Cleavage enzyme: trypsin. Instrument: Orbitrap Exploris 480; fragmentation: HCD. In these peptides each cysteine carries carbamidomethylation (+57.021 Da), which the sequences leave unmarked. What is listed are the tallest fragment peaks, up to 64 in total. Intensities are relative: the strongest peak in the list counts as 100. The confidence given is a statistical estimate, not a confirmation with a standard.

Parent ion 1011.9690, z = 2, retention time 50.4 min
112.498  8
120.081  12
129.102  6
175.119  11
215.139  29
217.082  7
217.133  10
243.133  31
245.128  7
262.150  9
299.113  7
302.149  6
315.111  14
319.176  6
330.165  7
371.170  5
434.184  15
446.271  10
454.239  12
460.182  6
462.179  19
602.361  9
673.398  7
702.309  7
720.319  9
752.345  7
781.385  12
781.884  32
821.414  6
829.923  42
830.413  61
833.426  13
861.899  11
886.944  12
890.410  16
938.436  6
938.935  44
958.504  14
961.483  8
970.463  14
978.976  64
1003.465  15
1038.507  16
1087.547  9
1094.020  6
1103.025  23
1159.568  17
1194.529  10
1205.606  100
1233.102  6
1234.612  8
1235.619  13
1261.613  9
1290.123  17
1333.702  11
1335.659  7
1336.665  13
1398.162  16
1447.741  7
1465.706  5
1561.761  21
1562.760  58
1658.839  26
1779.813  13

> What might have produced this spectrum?
- FPGCPETFEKPQQQSSR, probability 99%

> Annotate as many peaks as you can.
y1	175.119
y2	262.150
y7	830.413
y8	958.504
y9	1087.547
y10	1234.612
y11	1335.659
y13	1561.761
y13^2+	781.385
y16^2+	938.436
b2	245.128
b3	302.149
b4	462.179
a2	217.133
a4	434.184
int. PGC	315.111
immonium F	120.081

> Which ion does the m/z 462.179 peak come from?
m/z: 462.179 | Ion: b4 | Description: the first 4 residues (FPGC), charge 1+